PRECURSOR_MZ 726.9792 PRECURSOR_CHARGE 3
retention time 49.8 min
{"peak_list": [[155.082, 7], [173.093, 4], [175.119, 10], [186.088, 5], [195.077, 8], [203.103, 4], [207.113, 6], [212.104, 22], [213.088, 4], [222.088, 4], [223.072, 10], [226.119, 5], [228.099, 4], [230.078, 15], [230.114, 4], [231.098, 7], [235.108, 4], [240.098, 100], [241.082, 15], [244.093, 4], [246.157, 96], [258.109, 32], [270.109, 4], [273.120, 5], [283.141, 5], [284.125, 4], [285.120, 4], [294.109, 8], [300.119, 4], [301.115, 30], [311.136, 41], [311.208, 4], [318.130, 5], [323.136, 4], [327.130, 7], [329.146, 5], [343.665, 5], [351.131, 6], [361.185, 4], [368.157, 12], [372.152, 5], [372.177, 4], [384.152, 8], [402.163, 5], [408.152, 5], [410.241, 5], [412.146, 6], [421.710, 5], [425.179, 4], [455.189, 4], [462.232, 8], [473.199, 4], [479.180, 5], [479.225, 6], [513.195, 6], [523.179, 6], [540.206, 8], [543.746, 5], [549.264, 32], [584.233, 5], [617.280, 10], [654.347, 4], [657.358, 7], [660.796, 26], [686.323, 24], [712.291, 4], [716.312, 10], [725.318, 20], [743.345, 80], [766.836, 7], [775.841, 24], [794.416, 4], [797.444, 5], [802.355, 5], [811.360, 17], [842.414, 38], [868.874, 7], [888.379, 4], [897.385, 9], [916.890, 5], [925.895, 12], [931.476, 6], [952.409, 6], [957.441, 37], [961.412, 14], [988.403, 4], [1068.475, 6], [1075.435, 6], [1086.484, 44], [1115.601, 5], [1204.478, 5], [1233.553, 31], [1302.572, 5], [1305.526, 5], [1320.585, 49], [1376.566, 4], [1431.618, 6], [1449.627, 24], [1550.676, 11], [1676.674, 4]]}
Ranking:
- EQAGGDATESFEDVGHSTDAR	99%
Modified residues: none | Elemental formula: C87H131N27O39 | Monoisotopic mass: 2177.9097 Da | Precursor error: +2.8 ppm | From protein: Cytochrome b5 (cyb5a, Q7T341) | Position in protein: 55-75 | Species: Danio rerio | Observed mass: 2177.916 Da | Order taken from the database: E1-Q2
Ion assignments: int(AT-H2O) at 155.082, int(AT) at 173.093, y1 at 175.119, int(AGG) at 186.088, int(TE-CO) at 203.103, int(SF-CO) at 207.113, int(TE-H2O) at 213.088, int(GGD) at 230.078, a2 at 230.114, int(TE) at 231.098, int(SF) at 235.108, b2-H2O at 240.098, b2-NH3 at 241.082, int(GDA) at 244.093, y2 at 246.157, b2 at 258.109, int(TES-H2O) at 300.119, int(AGGD) at 301.115, b3-H2O at 311.136, int(TES) at 318.130, b3 at 329.146, y6++ at 343.665, y3 at 361.185, b4-H2O at 368.157, y7++ at 372.177, y8++ at 421.710, b5-H2O at 425.179, y4 at 462.232, int(SFED) at 479.180, y9++ at 479.225, b6-H2O at 540.206, y10++ at 543.746, y5 at 549.264, y11++ at 617.280, y12++ at 660.796, y6 at 686.323, b8-H2O at 712.291, y13-H2O++ at 716.312, y13++ at 725.318, y7 at 743.345, y14-H2O++ at 766.836, y14++ at 775.841, y15-H2O++ at 802.355, y15++ at 811.360, y8 at 842.414, y16++ at 868.874, y17-H2O++ at 888.379, y17++ at 897.385, y18-H2O++ at 916.890, y18++ at 925.895, y19-H2O++ at 952.409, y9 at 957.441, y19++ at 961.412, y10-H2O at 1068.475, b11-H2O at 1075.435, y10 at 1086.484, b12-H2O at 1204.478, y11 at 1233.553, y12-H2O at 1302.572, y12 at 1320.585, y13-H2O at 1431.618, y13 at 1449.627, y14 at 1550.676

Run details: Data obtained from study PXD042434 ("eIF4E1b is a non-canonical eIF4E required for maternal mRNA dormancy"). The sample is from Danio rerio. Proteolysis was carried out with trypsin. The fragmentation method was HCD.